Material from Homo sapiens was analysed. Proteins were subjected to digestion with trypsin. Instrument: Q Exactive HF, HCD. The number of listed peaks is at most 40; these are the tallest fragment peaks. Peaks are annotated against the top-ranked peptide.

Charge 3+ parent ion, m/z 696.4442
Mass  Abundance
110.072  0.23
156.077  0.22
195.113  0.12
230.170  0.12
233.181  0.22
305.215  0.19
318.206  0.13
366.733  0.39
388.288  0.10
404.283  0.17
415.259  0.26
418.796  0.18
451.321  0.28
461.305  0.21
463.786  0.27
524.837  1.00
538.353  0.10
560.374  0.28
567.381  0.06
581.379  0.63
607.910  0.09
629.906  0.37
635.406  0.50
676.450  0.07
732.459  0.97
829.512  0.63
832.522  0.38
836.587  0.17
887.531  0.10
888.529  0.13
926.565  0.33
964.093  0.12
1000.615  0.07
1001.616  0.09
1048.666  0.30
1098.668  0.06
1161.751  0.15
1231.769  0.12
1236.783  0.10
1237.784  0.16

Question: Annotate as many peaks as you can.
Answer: PP internal = 195.113, tag ion = 305.215, y3++ = 318.206, y4++ = 366.733, b1+ = 404.283, y5++ = 415.259, b2++ = 418.796, y1+ = 451.321, y6++ = 463.786, b4++ = 524.837, y2+ = 538.353, b5++ = 581.379, b6++ = 629.906, y3+ = 635.406, y4+ = 732.459, y5+ = 829.512, b2+ = 836.587, y6+ = 926.565, b4+ = 1048.666, b5+ = 1161.751

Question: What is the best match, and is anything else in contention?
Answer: (+304.21)-VK(+304.21)PDLPPPPSK(+304.21)
Confidence: 0.99

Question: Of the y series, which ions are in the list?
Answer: y1, y2, y3, y4, y5 and y6.

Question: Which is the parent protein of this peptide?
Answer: Host cell factor 1 (HCFC1, P51610), residues 1793 to 1803.